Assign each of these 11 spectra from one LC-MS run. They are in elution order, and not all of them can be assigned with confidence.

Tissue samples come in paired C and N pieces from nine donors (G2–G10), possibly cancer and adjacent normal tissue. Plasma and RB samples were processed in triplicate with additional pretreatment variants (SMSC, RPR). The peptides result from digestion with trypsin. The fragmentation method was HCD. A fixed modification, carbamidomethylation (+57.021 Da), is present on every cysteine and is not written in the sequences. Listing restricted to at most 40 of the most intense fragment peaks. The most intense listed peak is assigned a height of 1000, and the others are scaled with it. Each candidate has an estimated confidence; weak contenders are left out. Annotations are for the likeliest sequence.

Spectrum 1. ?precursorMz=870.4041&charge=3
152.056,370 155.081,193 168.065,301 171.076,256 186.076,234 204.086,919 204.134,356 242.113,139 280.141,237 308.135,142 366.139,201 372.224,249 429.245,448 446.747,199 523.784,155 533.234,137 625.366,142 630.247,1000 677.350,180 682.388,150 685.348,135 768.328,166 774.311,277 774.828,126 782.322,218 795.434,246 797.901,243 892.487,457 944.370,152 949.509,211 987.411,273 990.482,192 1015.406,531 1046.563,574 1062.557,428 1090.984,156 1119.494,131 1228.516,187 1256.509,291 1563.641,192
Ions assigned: none made
Assignment: unidentified
Neutral mass: 2608.190 Da

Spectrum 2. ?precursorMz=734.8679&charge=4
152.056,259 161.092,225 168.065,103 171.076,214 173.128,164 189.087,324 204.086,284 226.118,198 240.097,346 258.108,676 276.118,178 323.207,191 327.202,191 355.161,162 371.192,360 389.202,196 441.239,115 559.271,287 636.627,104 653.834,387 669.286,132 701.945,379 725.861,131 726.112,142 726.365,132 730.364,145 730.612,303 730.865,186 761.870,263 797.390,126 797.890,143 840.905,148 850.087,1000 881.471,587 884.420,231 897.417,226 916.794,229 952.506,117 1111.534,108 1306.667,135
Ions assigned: 559.271 -> y5 | 881.471 -> y8 +PPK | 441.239 -> y8 2+ | 952.506 -> y9 +A | 1306.667 -> y12 +PQE | 653.834 -> y12 2+ | 761.870 -> y14 2+ +SE | 797.390 -> y15 2+ +A | 840.905 -> y16 2+ +S | 884.420 -> y17 2+ +S | 1111.534 -> y22 2+ | 850.087 -> y25 3+ +PTK | 916.794 -> y27 3+ +SL | 189.087 -> b2 +ST | 276.118 -> b3 +S | 389.202 -> b4 +L | 171.076 -> b2-H2O | 258.108 -> b3-H2O | 371.192 -> b4-H2O | 161.092 -> a2 | 730.364 -> precursor-H2O 4+ | 730.612 -> precursor-NH3 4+ | 226.118 -> int. PQ | 323.207 -> int. PPK | 327.202 -> int. PTK | 355.161 -> int. EPQ | 730.865 -> precursor-NH3 4+ isotope | 797.890 -> y15 2+ isotope
Assignment: STSLPTKPTQGASSASEPQEAPPKPAEDK [0.90]
Calculated mass: 2935.4411 Da | Mass error: +0.5 ppm | Neutral mass: 2935.442 Da

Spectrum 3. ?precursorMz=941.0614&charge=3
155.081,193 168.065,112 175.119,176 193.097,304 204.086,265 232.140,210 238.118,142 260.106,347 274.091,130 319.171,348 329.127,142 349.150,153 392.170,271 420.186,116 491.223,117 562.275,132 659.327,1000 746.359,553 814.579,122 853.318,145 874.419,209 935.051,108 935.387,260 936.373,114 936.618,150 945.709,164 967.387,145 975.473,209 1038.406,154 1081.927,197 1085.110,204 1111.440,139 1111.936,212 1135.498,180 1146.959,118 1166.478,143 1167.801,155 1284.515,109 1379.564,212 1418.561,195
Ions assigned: 175.119 -> y1 +R | 232.140 -> y2 +G | 392.170 -> y3 +C | 562.275 -> y5 +GL | 659.327 -> y6 +P | 746.359 -> y7 +S | 874.419 -> y8 +Q | 975.473 -> y9 +T | 1135.498 -> y10 +C | 1379.564 -> y12 +DE | 349.150 -> b3 +GYQ | 420.186 -> b4 +A | 491.223 -> b5 +A | 1038.406 -> b19 2+ | 1081.927 -> b20 2+ +S | 193.097 -> a2 | 935.051 -> precursor-H2O 3+ | 935.387 -> precursor-NH3 3+ | 155.081 -> int. PG
Assignment: GYQAAPHGASCQDVDECTQSPGLCGR [0.99]
Calculated mass: 2820.1650 Da | Mass error: -0.9 ppm | Neutral mass: 2820.162 Da

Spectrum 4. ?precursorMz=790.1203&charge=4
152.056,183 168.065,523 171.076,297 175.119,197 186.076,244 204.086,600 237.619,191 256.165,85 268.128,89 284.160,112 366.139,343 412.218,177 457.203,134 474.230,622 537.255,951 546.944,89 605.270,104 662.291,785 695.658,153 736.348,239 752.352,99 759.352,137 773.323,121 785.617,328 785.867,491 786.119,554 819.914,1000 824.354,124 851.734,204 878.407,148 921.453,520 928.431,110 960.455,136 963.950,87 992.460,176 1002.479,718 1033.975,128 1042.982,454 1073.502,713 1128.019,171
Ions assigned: 175.119 -> y1 +R | 474.230 -> y4 +P[+15.9949]GE | 237.619 -> y4 2+ | 605.270 -> y5 +M | 662.291 -> y6 +G | 960.455 -> y9 +GLQ | 1073.502 -> y10 +P[+15.9949] | 537.255 -> y10 2+ | 759.352 -> b19 2+ | 928.431 -> b23 2+ | 963.950 -> b24 2+ +A | 992.460 -> b25 2+ +G | 1042.982 -> b26 2+ +T | 1128.019 -> b28 2+ +P[+15.9949]G | 457.203 -> y4-NH3 | 773.323 -> y7-NH3 | 1033.975 -> b26-H2O 2+ | 785.617 -> precursor-H2O 4+ | 785.867 -> precursor-NH3 4+ | 171.076 -> int. P[+15.9949]G | 268.128 -> int. GPP[+15.9949] | 284.160 -> int. P[+15.9949]GL | 412.218 -> int. P[+15.9949]GLQ | 786.119 -> precursor-NH3 4+ isotope
Assignment: GGAGPP[+15.9949]GP[+15.9949]EGGKGAAGPP[+15.9949]GPP[+15.9949]GAAGTP[+15.9949]GLQGMP[+15.9949]GER [0.15]; else GGAGPP[+15.9949]GPEGGKGAAGP[+15.9949]P[+15.9949]GPP[+15.9949]GAAGTP[+15.9949]GLQGMP[+15.9949]GER [0.15]
Neutral mass: 3156.452 Da

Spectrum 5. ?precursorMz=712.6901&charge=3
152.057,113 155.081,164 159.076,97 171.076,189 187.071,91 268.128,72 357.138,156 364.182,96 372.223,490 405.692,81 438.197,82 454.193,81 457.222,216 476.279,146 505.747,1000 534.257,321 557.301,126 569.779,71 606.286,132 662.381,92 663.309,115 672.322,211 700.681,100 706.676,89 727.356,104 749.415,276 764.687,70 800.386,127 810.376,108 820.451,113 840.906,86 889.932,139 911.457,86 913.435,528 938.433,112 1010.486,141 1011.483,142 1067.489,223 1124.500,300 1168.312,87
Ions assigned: 476.279 -> y4 | 662.381 -> y6 +SV | 749.415 -> y7 +S | 820.451 -> y8 +A | 911.457 -> b11
Assignment: SGSGAQVGGPISSGSSASSVTVTR [0.90]
Calculated mass: 2135.0455 Da | Mass error: +1.4 ppm | Neutral mass: 2135.048 Da

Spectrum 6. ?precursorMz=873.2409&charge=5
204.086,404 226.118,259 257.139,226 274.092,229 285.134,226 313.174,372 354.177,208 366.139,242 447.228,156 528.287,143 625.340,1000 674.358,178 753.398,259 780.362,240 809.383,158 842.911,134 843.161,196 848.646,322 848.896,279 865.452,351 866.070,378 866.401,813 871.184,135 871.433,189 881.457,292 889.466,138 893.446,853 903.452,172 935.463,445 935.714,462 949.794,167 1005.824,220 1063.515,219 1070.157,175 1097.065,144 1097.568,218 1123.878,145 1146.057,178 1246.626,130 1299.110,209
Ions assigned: 528.287 -> y4 | 625.340 -> y5 +P | 313.174 -> y5 2+ | 753.398 -> y6 +Q | 881.457 -> y7 +Q | 674.358 -> y11 2+ | 1146.057 -> b19 2+ | 949.794 -> b24 3+ | 1005.824 -> b26 3+ +PA | 1097.065 -> b19-H3PO4 2+ | 354.177 -> int. QPQ | 1097.568 -> b19-H3PO4 2+ isotope
Assignment: KLS[+79.9663]DHPPTLPLQQHQHQPQPPQYAPAPQQLQQPPQQR [0.30]; else KLSDHPPT[+79.9663]LPLQQHQHQPQPPQYAPAPQQLQQPPQQR [0.05]
Neutral mass: 4361.168 Da

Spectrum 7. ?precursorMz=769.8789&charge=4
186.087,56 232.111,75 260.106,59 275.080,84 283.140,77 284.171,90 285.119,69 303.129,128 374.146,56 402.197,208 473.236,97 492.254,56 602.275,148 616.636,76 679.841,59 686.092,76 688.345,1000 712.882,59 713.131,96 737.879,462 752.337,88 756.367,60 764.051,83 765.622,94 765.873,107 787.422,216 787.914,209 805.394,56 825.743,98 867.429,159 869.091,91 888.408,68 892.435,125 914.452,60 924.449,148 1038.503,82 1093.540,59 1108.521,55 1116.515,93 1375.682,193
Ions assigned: 284.171 -> y2 +HK | 1375.682 -> y12 | 688.345 -> y12 2+ | 737.879 -> y13 2+ +V | 492.254 -> y13 3+ | 867.429 -> y15 2+ +CV | 924.449 -> y16 2+ +N | 616.636 -> y16 3+ | 1038.503 -> y18 2+ +DL | 764.051 -> y20 3+ +TL | 825.743 -> y22 3+ +GQ | 892.435 -> y24 3+ +AE | 303.129 -> b3 +SSQ | 402.197 -> b4 +V | 473.236 -> b5 +A | 602.275 -> b6 +E | 888.408 -> b9 +GQT | 1116.515 -> b11 +LD | 285.119 -> b3-H2O | 765.622 -> precursor-NH3 4+ | 186.087 -> int. GQ | 232.111 -> int. CV-CO | 260.106 -> int. CV | 275.080 -> int. NC | 283.140 -> int. PGQ | 374.146 -> int. NCV | 765.873 -> precursor-NH3 4+ isotope
Assignment: SSQVAEGQTLDLNCVVPGQSHAQVTWHK [0.99]
Calculated mass: 3075.4832 Da | Mass error: +1.1 ppm | Neutral mass: 3075.486 Da

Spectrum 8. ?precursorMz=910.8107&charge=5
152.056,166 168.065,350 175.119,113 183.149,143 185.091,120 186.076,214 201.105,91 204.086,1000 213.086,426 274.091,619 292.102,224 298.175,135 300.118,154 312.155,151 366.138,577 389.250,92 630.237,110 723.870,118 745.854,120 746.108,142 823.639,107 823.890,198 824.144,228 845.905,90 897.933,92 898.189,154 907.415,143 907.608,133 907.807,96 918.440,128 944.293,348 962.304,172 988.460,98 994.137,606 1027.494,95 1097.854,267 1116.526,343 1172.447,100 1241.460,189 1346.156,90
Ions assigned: 175.119 -> y1 +R | 389.250 -> y3 +IT | 1116.526 -> y10 | 994.137 -> y27 3+ | 1097.854 -> y30 3+ +PDV | 962.304 -> b7 | 1172.447 -> b9 +PL | 630.237 -> b10 2+ +S | 944.293 -> b7-H2O | 1241.460 -> b10-H2O | 298.175 -> int. SPL | 300.118 -> int. SPD | 312.155 -> int. PDV
Assignment: RCS[+79.9663]EDFSPLSPDVPMTVNTVDHSHSTTVEKPNNETGDITR [0.40]; else RCSEDFS[+79.9663]PLSPDVPMTVNTVDHSHSTTVEKPNNETGDITR [0.20]
Neutral mass: 4549.017 Da

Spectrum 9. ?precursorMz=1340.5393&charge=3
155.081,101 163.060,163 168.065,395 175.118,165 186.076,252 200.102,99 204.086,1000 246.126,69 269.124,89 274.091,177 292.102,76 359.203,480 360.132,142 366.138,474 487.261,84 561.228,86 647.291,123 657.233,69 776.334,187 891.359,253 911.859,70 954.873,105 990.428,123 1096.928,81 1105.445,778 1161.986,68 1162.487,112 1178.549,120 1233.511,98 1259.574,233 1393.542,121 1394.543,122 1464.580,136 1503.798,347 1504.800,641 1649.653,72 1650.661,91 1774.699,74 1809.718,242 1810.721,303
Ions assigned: 175.118 -> y1 +R | 359.203 -> y3 +PS | 487.261 -> y4 +Q | 647.291 -> y5 +C | 776.334 -> y6 +E | 891.359 -> y7 +D | 990.428 -> y8 +V | 1105.445 -> y9 +D | 1233.511 -> y10 +Q | 1393.542 -> y11 +C | 1464.580 -> y12 +A | 1649.653 -> y14 +GQ | 954.873 -> y17 2+ +SGD | 1161.986 -> y21 2+ | 200.102 -> b2 +AQ | 360.132 -> b3 +C | 1809.718 -> b16 | 1096.928 -> y20-NH3 2+ | 561.228 -> int. PGFSGD | 1162.487 -> y21 2+ isotope | 1394.543 -> y11 isotope | 1650.661 -> y14 isotope | 1810.721 -> b16 isotope
Assignment: AQCIYTGGSSYTCSCLPGFSGDGQACQDVDECQPSR picked at isotope +1 [0.90]
Calculated mass: 4017.5968 Da | Neutral mass: 4018.596 Da (M+1 peak)

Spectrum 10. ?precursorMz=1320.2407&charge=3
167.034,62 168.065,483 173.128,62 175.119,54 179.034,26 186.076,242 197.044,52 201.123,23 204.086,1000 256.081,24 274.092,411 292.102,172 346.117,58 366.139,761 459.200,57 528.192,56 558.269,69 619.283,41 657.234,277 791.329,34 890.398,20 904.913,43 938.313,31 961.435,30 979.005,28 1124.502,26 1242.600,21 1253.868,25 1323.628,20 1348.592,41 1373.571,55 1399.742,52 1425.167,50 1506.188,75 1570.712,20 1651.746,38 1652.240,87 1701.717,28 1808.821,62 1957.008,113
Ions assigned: 175.119 -> y1 +R | 619.283 -> y4 +EWE | 791.329 -> y6 +GD | 890.398 -> y7 +V | 961.435 -> y8 +A | 1124.502 -> y9 +Y | 1348.592 -> y11 +SH | 1808.821 -> y15 | 904.913 -> y15 2+ | 1373.571 -> y23 2+ | 201.123 -> b2 +TV | 173.128 -> a2
Assignment: TVGNSVNEGLNQPTDDSCFDPYTVSHYAVGDEWER [0.90]
Calculated mass: 3957.7024 Da | Mass error: -0.5 ppm | Neutral mass: 3957.700 Da

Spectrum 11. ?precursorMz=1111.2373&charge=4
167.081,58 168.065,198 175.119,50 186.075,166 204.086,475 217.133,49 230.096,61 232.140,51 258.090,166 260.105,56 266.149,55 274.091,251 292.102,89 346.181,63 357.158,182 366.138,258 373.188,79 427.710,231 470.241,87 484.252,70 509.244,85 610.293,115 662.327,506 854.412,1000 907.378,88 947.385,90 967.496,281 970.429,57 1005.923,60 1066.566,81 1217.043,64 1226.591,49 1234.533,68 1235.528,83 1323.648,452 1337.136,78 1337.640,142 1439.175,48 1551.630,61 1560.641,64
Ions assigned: 175.119 -> y1 +R | 232.140 -> y2 +G | 346.181 -> y3 +N | 509.244 -> y4 +Y | 610.293 -> y5 +T | 854.412 -> y7 +PF | 427.710 -> y7 2+ | 967.496 -> y8 +L | 484.252 -> y8 2+ | 1066.566 -> y9 +V | 1226.591 -> y10 +C | 1323.648 -> y11 +P | 662.327 -> y11 2+ | 970.429 -> y18 2+ | 1217.043 -> y22 2+ | 260.105 -> b2 +QM | 373.188 -> b3 +L | 907.378 -> b7 | 1234.533 -> b11 | 230.096 -> int. PC-CO | 258.090 -> int. PC | 357.158 -> int. PCV | 470.241 -> int. PCVL | 1235.528 -> b11 isotope
Assignment: QMLCTCLGNGVSCQETAVTQTYGGNSN[+0.9840]GEPCVLPFTYNGR [0.65]; else QMLCTCLGNGVSCQETAVTQTYGGN[+0.9840]SNGEPCVLPFTYNGR [0.15]
Neutral mass: 4440.920 Da